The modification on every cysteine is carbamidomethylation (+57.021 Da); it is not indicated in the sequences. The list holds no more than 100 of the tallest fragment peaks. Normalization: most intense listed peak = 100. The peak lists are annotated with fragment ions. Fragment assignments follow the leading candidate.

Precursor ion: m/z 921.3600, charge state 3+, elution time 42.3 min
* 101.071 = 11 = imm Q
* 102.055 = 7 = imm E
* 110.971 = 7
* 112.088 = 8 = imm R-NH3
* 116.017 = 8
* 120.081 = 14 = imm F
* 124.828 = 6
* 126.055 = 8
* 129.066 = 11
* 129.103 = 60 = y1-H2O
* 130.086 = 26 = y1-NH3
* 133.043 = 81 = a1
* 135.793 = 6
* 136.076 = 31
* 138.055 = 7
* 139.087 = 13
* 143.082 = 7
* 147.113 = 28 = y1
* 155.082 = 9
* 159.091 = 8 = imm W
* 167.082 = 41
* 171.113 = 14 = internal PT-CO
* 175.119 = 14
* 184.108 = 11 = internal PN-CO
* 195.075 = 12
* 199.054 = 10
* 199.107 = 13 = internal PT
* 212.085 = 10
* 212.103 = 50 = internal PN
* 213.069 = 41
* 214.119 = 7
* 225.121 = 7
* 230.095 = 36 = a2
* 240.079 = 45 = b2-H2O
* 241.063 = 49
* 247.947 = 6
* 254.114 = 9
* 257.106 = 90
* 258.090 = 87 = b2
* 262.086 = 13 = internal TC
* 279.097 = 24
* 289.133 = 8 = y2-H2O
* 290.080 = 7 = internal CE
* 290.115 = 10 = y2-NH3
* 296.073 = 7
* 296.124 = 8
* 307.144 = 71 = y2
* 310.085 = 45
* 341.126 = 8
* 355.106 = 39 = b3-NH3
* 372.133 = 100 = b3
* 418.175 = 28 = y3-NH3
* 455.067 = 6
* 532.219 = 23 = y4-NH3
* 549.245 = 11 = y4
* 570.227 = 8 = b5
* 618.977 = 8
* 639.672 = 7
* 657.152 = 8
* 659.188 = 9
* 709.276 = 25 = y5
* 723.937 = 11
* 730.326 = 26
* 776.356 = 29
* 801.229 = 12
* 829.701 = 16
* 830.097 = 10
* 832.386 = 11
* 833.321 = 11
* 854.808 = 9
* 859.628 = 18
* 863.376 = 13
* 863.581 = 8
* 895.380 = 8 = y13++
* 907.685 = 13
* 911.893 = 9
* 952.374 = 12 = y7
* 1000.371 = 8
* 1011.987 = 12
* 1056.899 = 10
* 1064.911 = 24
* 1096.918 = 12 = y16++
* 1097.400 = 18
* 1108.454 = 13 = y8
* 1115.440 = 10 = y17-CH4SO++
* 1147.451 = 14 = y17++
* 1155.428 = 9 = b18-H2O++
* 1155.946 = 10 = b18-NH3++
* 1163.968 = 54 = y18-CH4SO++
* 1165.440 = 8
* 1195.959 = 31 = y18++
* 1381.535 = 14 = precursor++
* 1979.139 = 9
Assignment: CPNPTCENM(+15.99)NFSWRNECNQCK
Reliability: firm, 99%
Could also be: none
Modified residues: oxidation on M9
Elemental formula: C109H164N36O39S5
Theoretical neutral mass: 2761.0560 Da
Precursor mass error: +0.8 ppm
Cleavages seen: 11 of 20
Protein's organism: Homo sapiens
Observed mass: 2761.058 Da
Order not fixed by the main ion series: C1-P2, C6-N8, M9-W13, N15-E16, N18-Q19

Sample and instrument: The sample was obtained from Homo sapiens. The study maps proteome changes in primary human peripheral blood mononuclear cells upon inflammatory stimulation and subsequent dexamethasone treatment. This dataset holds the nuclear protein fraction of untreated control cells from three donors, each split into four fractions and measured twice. Sample details: material: peripheral blood mononuclear cells; treatment: untreated control; extract: nuclear proteins; method: Q Exactive LC-MS/MS. Digested with trypsin. Frag. method: HCD.